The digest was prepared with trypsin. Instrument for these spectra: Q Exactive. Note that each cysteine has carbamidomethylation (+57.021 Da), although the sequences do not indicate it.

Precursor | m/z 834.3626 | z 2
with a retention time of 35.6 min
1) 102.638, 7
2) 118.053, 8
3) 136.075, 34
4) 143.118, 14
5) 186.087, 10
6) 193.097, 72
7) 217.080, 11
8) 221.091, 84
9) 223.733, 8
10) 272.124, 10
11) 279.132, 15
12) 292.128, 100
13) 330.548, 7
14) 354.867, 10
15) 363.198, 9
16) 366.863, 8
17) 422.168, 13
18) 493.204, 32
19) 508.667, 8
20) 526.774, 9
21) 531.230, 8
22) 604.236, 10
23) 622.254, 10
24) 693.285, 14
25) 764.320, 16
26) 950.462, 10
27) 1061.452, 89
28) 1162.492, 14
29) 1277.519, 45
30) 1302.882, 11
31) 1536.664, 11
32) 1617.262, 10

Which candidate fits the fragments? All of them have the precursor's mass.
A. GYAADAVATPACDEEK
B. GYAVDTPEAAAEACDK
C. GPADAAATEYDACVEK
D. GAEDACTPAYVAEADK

B

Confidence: 99%
Identified fragments:
422.168 y3
493.204 y4
622.254 y5
693.285 y6
764.320 y7
1061.452 y10
531.230 y10++
1162.492 y11
1277.519 y12
221.091 b2
292.128 b3
604.236 y5-H2O
193.097 a2
217.080 internal-DT
272.124 internal-EAA
136.075 Imm-Y